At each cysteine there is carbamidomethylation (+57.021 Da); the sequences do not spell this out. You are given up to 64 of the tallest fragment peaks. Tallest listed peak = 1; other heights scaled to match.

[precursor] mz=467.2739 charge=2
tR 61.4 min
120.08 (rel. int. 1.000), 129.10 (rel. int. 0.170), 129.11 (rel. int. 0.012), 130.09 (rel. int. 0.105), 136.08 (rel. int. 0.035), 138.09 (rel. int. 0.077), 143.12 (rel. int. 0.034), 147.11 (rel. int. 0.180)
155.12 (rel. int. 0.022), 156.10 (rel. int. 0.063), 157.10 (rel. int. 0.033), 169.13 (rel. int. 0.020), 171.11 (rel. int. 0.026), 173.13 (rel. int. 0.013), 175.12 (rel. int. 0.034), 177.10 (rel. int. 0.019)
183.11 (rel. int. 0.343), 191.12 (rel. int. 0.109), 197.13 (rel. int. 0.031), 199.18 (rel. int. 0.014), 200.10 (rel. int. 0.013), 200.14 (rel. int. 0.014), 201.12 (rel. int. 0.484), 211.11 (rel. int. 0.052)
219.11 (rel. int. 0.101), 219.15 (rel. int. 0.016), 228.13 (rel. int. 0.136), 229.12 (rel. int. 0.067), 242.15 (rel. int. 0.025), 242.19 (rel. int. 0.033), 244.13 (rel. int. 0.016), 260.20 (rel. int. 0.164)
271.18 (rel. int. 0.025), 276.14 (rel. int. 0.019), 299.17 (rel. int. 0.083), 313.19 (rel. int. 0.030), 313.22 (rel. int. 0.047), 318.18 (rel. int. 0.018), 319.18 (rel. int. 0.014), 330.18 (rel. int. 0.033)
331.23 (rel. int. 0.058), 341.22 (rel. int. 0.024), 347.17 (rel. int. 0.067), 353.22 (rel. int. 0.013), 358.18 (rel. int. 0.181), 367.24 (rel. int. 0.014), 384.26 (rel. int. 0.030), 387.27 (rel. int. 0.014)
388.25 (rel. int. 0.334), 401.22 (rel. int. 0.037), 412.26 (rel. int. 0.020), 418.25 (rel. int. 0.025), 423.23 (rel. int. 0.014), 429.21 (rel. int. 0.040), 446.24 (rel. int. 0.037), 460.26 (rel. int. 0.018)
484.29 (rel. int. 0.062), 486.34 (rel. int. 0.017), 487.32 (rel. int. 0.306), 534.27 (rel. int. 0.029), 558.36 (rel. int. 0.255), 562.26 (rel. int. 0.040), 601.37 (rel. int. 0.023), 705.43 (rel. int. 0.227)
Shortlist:
- EVFAVGALK (99%)
Modified residues: none; Elemental formula: C44H72N10O12; Calculated mass: 932.5331 Da; Intensity explained: 77%; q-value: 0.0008; Precursor neutral mass: 932.533 Da; Order not shown by the fragments: E1-V2
Peaks accounted for: 120.08: immonium F | 201.12: a2 | 388.25: y4 | 487.32: y5 | 558.36: y6 | 705.43: y7 | 358.18: b3-H2O | 147.11: y1 | 129.10: y1-H2O | 260.20: y2 | 228.13: internal-AVG | 191.12: internal-FA-CO | 130.09: y1-NH3 | 219.11: internal-FA | 299.17: internal-AVGA | 229.12: b2 | 331.23: y3 | 211.11: b2-H2O | 313.22: y3-H2O | 429.21: b4-H2O | 143.12: internal-AV-CO | 242.19: y2-H2O | 157.10: internal-VG | 171.11: internal-AV | 242.15: internal-GAL | 341.22: internal-VGAL | 318.18: internal-VFA | 353.22: y7²⁺

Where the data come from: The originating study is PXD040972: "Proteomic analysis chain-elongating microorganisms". The sample: organism: Clostridium kluyveri-dominated enrichment culture; material: cell pellet; medium: mineral medium. Digestion protease: trypsin. Which instrument and fragmentation? Q Exactive and HCD.